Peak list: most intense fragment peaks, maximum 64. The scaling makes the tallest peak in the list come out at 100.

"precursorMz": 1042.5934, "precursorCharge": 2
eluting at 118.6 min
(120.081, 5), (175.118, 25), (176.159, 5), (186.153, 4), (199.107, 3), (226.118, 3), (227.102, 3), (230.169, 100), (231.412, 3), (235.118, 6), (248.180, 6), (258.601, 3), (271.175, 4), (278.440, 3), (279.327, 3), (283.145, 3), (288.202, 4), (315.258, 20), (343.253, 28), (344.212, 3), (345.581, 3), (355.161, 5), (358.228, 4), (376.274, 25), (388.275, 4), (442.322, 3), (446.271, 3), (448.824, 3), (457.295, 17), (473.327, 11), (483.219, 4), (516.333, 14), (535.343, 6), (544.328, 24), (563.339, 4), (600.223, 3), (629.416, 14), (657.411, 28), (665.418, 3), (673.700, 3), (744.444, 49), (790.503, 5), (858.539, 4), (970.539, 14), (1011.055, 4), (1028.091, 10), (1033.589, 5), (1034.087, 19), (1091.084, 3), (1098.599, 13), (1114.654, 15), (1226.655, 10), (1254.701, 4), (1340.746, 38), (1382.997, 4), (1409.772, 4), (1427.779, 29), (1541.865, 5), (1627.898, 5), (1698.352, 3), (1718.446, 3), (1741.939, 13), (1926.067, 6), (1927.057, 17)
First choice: (tmt)-LNSLSPEQQLSLVASLR
Conf.: 99%
Calculated mass: 2083.1840 Da
Precursor mass error: -5.6 ppm
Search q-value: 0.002
Species: Drosophila melanogaster
Neutral mass: 2083.172 Da
Peak assignments:
m/z 230.169: whole tag
m/z 744.444: b5
m/z 1340.746: y12
m/z 1427.779: y13
m/z 343.253: b1
m/z 657.411: b4
m/z 175.118: y1
m/z 544.328: b3
m/z 315.258: a1
m/z 1034.087: precursor-NH3²⁺
m/z 457.295: b2
m/z 1114.654: y10
m/z 970.539: b7
m/z 629.416: a4
m/z 516.333: a3
m/z 1098.599: b8
m/z 1741.939: y16
m/z 1226.655: b9
m/z 1627.898: y15
m/z 1033.589: precursor-H2O²⁺
m/z 355.161: PEQ internal
m/z 858.539: y8
m/z 288.202: y2
m/z 483.219: PEQQ internal
m/z 271.175: y2-NH3
m/z 199.107: PE-CO internal
m/z 446.271: y4
m/z 227.102: PE internal

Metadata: Sample origin: Drosophila melanogaster. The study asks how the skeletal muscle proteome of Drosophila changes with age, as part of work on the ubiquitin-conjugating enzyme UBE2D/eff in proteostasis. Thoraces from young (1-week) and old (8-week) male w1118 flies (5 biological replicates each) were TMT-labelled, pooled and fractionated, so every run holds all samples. Conditions of this sample: run type: fraction series; strain: w1118; material: thorax (skeletal muscle), male; mixed conditions: age 1 week and 8 weeks; fraction: 2. Digestion enzyme: trypsin. MS/MS on Orbitrap Fusion, fragmentation by HCD.